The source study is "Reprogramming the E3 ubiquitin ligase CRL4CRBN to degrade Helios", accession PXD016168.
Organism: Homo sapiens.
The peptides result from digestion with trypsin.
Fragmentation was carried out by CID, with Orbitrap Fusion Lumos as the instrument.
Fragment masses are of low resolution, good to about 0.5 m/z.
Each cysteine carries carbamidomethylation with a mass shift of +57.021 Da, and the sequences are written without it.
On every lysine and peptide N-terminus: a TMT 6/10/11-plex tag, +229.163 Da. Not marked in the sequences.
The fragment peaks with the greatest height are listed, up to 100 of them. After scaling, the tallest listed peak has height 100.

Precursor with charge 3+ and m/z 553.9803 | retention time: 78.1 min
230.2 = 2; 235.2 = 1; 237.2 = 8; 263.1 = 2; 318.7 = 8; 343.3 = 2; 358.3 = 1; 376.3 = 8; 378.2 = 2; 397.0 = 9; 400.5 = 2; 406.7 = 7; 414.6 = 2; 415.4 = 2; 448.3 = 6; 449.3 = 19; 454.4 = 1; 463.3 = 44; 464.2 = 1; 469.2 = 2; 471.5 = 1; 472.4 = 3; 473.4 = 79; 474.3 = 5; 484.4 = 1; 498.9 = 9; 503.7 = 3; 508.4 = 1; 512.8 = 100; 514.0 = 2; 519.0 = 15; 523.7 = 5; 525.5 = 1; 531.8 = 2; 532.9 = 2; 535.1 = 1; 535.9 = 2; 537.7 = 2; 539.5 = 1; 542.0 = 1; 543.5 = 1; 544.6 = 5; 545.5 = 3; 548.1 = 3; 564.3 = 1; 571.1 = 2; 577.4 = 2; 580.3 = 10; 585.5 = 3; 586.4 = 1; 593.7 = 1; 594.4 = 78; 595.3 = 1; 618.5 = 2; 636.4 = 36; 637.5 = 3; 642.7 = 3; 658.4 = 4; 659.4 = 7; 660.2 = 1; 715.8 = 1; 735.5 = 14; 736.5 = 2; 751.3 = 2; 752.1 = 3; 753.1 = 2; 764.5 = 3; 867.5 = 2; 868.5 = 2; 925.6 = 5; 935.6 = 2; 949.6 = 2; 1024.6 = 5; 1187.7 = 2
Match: WHSDGIVYPK (99%)
PTMs: only the fixed ones | Molecular formula: C73[13C]8H120N16[15N]2O19 | Theoretical neutral mass: 1658.9186 Da | Explained intensity: 70% | Backbone bonds with an ion: 5 of 9 | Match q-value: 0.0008 | Protein's organism: Homo sapiens | Order taken from the database: W1-G5
Explained peaks:
* 237.2 = y(2)(2+)
* 318.7 = y(3)(2+)
* 376.3 = y(1)
* 406.7 = b(5)(2+)
* 463.3 = b(6)(2+)
* 473.4 = y(2)
* 474.3 = y(2) M+1
* 512.8 = b(7)(2+)
* 585.5 = b(8)-18(2+)
* 594.4 = b(8)(2+)
* 636.4 = y(3)
* 637.5 = y(3) M+1
* 735.5 = y(4)
* 736.5 = y(4) M+1
* 925.6 = b(6)
* 1024.6 = b(7)
* 1187.7 = b(8)